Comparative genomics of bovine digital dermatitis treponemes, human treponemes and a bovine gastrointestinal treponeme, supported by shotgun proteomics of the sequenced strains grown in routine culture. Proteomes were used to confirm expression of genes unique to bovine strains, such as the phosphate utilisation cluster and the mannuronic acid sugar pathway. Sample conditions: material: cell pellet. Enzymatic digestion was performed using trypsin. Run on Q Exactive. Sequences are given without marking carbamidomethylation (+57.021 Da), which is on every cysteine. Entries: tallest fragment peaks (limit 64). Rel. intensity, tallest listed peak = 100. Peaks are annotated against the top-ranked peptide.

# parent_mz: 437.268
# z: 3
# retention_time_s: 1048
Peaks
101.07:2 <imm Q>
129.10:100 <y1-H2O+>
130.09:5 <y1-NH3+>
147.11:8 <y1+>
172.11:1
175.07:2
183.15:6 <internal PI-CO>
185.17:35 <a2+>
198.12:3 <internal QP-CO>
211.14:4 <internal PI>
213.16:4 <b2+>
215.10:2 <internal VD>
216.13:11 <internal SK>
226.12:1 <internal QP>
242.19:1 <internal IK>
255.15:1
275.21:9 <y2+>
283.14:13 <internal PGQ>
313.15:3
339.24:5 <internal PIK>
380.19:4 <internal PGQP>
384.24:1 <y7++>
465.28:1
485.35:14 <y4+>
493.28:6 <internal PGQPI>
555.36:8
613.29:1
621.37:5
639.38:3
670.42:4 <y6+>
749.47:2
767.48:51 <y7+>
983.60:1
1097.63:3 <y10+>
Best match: LVDSKPGQPIKK (99%)
PTMs: none | Elemental formula: C59H104N16O17 | Calculated mass: 1308.7765 Da | Matched intensity: 91% | Bond coverage: 6 of 11 | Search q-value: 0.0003 | Order not fixed by the main ion series: L1-V2, D3-K5, G7-Q8, P9-I10